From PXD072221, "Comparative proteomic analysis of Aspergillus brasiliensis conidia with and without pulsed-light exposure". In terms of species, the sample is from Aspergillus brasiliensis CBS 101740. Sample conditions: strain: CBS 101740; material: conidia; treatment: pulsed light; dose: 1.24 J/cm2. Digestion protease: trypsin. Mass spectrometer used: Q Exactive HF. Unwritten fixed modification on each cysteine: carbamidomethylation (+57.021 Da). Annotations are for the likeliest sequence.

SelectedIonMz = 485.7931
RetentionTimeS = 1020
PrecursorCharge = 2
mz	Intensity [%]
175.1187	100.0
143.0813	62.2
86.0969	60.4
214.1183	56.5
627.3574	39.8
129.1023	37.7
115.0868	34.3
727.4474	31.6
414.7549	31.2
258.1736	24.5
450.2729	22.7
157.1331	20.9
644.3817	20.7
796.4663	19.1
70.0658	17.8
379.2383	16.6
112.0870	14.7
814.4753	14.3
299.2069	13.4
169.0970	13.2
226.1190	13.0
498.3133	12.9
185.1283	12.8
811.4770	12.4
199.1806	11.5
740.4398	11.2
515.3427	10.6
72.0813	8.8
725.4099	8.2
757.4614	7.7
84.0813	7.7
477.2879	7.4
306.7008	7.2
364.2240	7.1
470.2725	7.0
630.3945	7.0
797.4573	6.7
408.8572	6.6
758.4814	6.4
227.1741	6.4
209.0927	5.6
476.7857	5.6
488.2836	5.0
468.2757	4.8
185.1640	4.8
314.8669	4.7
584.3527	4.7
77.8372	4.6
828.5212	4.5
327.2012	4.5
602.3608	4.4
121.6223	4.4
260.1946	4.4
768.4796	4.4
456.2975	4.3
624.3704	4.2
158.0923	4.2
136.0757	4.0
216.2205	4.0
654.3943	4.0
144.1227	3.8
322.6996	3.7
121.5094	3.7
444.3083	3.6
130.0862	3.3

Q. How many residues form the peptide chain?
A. It contains 9 residues.

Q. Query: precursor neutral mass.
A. The value is 969.572 Da, the product of (m/z − 1.00728) and 2.

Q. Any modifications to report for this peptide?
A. No, nothing to report.

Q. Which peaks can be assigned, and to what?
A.
mz,ion
175.12,y1
444.31,y3
515.34,y4
258.17,y4++
644.38,y5
322.70,y5++
757.46,y6
379.24,y6++
414.75,y7++
450.27,y8++
143.08,b2
214.12,b3
327.20,b4
796.47,b8
158.09,y1-NH3
498.31,y4-NH3
627.36,y5-NH3
740.44,y6-NH3
811.48,y7-NH3
115.09,a2
299.21,a4
476.79,p-H2O++
477.29,p-NH3++
157.13,internal AI-CO
185.13,internal AI
470.27,internal EALR
86.10,Imm-L/I
112.09,Imm-R-NH3

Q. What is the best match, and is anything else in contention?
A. {"AAAIEALRR": "firm"}

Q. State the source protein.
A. Uncharacterized protein (ASPBRDRAFT_186543, A0A1L9U6M8), residues 146 to 154.

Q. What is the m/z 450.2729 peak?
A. m/z 450.2729 is assigned as y8++, that is, the last 8 residues (AAIEALRR), charge 2+.

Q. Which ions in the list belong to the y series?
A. y1, y3, y4, y5, y6, y7 and y8.